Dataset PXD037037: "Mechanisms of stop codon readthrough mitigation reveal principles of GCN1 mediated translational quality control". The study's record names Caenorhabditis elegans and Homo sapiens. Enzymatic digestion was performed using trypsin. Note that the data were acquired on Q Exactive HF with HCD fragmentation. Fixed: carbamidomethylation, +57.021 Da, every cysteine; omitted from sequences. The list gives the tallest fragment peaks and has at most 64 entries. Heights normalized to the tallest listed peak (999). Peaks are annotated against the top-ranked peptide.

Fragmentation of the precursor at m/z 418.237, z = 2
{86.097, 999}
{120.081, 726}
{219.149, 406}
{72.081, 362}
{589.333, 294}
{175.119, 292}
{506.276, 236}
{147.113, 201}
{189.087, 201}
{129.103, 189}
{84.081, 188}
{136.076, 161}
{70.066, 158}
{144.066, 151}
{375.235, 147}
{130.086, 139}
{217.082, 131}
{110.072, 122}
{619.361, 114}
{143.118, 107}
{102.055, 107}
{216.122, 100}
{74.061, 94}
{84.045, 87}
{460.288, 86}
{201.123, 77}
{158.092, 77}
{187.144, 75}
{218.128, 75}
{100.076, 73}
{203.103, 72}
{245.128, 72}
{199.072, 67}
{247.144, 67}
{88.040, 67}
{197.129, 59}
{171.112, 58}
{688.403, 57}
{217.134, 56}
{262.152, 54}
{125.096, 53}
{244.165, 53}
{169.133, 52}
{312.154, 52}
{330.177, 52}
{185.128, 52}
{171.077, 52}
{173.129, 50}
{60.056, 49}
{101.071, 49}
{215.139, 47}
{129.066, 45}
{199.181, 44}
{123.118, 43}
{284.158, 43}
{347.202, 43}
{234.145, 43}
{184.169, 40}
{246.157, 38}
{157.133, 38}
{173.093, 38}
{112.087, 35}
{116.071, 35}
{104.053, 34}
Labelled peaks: 175.12 y1 | 246.16 y2 | 347.20 y3 | 460.29 y4 | 589.33 y5 | 688.40 y6 | 247.14 b2 | 158.09 y1-NH3 | 330.18 y3-NH3 | 219.15 a2 | 173.09 internal-TA | 187.14 internal-IT-CO | 197.13 internal-IT-H2O | 215.14 internal-IT | 72.08 Imm-V | 74.06 Imm-T | 84.05 Imm-E-H2O | 86.10 Imm-L/I | 102.06 Imm-E | 112.09 Imm-R-NH3 | 120.08 Imm-F
Best candidate: FVEITAR
Estimated confidence: 0.99
Molecular formula: C38H62N10O11
Calculated mass: 834.4600 Da
Explained intensity: 51%
Bonds covered: 6 of 6
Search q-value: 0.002
Protein's organism: Caenorhabditis elegans
Stretches of unproven order: none